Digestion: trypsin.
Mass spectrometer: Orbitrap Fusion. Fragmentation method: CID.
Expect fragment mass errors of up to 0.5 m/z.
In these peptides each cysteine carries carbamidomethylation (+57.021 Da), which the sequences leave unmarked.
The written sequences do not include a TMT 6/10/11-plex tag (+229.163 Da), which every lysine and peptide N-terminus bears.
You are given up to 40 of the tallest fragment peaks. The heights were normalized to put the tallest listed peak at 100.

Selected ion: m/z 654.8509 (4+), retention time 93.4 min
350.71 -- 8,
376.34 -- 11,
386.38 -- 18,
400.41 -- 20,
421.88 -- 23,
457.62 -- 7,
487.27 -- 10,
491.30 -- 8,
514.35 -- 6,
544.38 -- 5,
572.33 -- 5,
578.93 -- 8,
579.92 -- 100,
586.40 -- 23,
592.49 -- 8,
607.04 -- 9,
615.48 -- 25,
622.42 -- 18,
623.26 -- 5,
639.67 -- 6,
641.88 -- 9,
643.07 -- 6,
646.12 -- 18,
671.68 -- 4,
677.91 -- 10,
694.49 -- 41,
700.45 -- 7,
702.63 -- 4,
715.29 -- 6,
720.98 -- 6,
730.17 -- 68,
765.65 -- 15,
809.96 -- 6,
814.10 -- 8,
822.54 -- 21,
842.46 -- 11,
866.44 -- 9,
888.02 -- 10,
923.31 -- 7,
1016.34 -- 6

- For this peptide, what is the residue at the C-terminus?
  That is lysine (K).

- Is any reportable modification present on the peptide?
  No, none.

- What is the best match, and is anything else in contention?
  AEAAQAAMNAASGSEIDGRPIK
Conf.: 99%
Alternative assignments: none in contention

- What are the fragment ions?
  350.71 -> b5^2 | 376.34 -> y1 | 400.41 -> y5^2 | 421.88 -> b7^2 | 487.27 -> y12^3 or b8^2 | 514.35 -> y7^2 | 572.33 -> b4 | 578.93 -> y8^2 | 579.92 -> b10^2 | 586.40 -> y3 | 592.49 -> y15^3 | 615.48 -> b11^2 | 622.42 -> y9^2 | 694.49 -> y11^2 | 700.45 -> b5 | 720.98 -> y12-18^2 | 730.17 -> y12^2 | 765.65 -> y13^2 | 822.54 -> y14^2 | 842.46 -> b7 | 888.02 -> y15^2 | 1016.34 -> b19^2